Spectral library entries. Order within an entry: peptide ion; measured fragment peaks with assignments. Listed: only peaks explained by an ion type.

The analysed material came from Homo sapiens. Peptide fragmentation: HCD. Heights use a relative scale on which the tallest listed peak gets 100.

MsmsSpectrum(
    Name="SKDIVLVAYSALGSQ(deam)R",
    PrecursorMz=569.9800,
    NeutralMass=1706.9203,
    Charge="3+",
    MZ=[131.082,136.076,157.134,159.076,171.113,175.119,185.129,185.165,201.123,207.113,213.160,216.134,223.108,229.119,233.092,235.107,251.102,281.153,304.131,322.139,328.188,331.160,378.236,391.193,413.756,441.271,444.245,448.215,543.314,561.299,632.336,656.397,701.359,719.366,755.464,826.502,864.425,882.431,953.468,989.571,1052.546,1058.590,1076.603,1129.630,1147.635],
    height=[3,69,5,5,3,14,3,11,8,9,9,4,5,5,5,4,5,6,9,5,6,3,6,11,7,4,6,100,15,59,44,35,4,59,25,34,4,33,21,5,3,4,3,4,6],
    ion=["int SA-CO","imm Y","int AL-CO","int SA","int VA","y1","int AL","int IV-CO","int DI-CO","int AY-CO","int IV","b2","int YS-CO","int DI","int YS-H2O","int AY","int YS","y5++","int AYS-H2O","int AYS","int DIV","b3","b7++","y3","b8++","int DIVL","b4","y4","b5","y5","y6","b6","y7-H2O","y7","b7","b8","y8-H2O","y8","y9","b9","y10","b10-H2O","b10","b11-H2O","b11"]
)
Chance of being right: 99%